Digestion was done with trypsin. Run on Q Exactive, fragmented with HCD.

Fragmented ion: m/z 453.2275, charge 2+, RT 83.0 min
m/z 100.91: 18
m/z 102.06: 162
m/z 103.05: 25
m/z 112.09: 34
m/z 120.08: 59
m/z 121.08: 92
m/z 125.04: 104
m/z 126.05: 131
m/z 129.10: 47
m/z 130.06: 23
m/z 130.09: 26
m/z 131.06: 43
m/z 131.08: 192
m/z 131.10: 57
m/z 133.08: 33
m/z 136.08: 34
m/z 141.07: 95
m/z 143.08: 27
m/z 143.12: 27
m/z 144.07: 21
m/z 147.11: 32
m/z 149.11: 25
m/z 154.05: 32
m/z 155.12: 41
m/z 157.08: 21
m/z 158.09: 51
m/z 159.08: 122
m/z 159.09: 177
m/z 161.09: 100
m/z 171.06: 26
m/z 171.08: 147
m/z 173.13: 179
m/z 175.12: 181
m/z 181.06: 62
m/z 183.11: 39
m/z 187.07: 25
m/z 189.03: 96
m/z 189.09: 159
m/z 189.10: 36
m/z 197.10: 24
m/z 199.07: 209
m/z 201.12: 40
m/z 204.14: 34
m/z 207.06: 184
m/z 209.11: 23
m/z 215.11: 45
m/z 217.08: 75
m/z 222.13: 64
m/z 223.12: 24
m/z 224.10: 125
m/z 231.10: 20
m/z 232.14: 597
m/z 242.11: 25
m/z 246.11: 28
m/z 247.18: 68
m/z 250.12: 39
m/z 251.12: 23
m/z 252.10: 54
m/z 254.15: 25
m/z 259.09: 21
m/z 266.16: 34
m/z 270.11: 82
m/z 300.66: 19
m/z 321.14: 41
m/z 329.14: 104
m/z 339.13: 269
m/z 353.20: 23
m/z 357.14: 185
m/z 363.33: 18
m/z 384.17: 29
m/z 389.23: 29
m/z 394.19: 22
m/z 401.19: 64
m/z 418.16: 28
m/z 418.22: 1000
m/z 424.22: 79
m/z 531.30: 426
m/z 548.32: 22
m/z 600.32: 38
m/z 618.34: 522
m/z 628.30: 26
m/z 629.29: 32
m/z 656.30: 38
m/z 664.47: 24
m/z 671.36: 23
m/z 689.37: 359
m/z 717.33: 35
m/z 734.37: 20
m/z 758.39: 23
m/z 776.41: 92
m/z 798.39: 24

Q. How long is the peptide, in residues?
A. 8 amino acid residues.

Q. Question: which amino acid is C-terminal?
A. Arginine, written R.

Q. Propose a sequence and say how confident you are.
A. ESASLWGR
Assignment confidence: high

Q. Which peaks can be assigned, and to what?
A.
| m/z | ion |
|---|---|
| 175.12 | y1 |
| 232.14 | y2 |
| 418.22 | y3 |
| 531.30 | y4 |
| 266.16 | y4^2 |
| 618.34 | y5 |
| 689.37 | y6 |
| 776.41 | y7 |
| 217.08 | b2 |
| 158.09 | y1-17 |
| 215.11 | y2-17 |
| 401.19 | y3-17 |
| 600.32 | y5-18 |
| 300.66 | y5-18^2 |
| 671.36 | y6-18 |
| 758.39 | y7-18 |
| 199.07 | b2-18 |
| 270.11 | b3-18 |
| 357.14 | b4-18 |
| 102.06 | a1 |
| 189.09 | a2 |
| 131.08 | SA-28 internal |
| 141.07 | SA-18 internal |
| 159.08 | SA internal |
| 173.13 | SL-28 internal |
| 183.11 | SL-18 internal |
| 201.12 | SL internal |
| 246.11 | SAS internal |
| 112.09 | imm R-17 |
| 159.09 | imm W |